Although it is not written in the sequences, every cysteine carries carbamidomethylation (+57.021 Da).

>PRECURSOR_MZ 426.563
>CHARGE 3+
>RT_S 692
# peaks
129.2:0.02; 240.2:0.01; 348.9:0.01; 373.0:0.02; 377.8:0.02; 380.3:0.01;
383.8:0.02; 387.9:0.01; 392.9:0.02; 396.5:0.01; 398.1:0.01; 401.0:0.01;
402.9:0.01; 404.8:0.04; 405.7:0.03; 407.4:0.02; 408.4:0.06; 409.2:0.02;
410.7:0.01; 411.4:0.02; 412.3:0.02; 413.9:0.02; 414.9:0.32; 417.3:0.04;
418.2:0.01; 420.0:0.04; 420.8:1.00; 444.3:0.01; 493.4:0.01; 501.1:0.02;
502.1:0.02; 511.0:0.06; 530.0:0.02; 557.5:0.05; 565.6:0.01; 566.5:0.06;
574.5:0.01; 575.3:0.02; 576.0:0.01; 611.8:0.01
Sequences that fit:
1) EKFEKDKPEK 0.90
Modified residues: none
Share of listed intensity explained: 52%
Observed mass: 1276.667 Da
Annotated peaks:
y3 373.0
b3 404.8
precursor-H2O+++ 420.8
y8++ 511.0

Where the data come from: Instrument: Orbitrap Fusion ETD (fragmentation by CID). MS2 resolution: low (0.5 m/z tolerance). The peptides are synthetic standards.